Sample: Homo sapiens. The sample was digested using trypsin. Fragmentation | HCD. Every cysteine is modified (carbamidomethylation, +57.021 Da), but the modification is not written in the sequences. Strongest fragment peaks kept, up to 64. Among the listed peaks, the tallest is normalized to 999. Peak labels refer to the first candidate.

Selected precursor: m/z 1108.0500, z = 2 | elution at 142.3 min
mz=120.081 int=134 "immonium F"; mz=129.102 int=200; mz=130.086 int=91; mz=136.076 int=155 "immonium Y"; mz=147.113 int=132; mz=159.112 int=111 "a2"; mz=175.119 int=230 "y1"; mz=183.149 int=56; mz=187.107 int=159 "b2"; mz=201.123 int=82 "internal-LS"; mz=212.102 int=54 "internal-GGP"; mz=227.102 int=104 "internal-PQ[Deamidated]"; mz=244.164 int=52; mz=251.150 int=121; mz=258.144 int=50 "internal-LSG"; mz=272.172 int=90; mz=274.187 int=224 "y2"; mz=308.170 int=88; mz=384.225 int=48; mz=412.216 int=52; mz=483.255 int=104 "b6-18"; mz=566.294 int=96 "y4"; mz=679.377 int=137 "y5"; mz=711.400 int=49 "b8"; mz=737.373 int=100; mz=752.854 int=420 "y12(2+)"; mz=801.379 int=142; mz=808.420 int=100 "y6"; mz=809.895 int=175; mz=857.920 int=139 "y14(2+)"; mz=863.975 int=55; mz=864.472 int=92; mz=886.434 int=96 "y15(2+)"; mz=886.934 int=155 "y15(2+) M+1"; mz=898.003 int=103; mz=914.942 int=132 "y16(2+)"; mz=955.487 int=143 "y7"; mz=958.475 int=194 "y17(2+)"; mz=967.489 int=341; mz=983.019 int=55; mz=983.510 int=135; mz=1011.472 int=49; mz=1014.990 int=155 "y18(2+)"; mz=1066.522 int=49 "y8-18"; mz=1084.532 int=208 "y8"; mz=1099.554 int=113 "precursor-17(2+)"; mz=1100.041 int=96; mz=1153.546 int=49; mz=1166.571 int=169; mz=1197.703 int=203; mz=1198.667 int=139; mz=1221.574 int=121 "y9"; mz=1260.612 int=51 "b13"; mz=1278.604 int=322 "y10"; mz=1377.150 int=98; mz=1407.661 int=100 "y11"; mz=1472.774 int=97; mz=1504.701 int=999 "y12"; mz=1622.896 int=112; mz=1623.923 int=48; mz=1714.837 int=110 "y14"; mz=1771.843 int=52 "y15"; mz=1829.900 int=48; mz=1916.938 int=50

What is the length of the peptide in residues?
Peptide length = 20 residues.

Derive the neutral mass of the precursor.
The neutral mass is 2214.085 Da, from (m/z − 1.00728) × 2.

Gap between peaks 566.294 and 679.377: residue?
The residue mass of leucine or isoleucine (L/I) is 113.084, which matches the gap of 113.083.

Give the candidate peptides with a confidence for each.
SVLSGGPLPQ[Deamidated]GHEFELYEVR - almost certain

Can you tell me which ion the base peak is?
The annotation at m/z 1504.701 is y12, which stands for the last 12 residues (PQGHEFELYEVR), charge 1+.

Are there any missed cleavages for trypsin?
Missed cleavages: none.

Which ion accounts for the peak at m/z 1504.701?
m/z 1504.701 is labelled y12, which refers to the last 12 residues (PQGHEFELYEVR), charge 1+.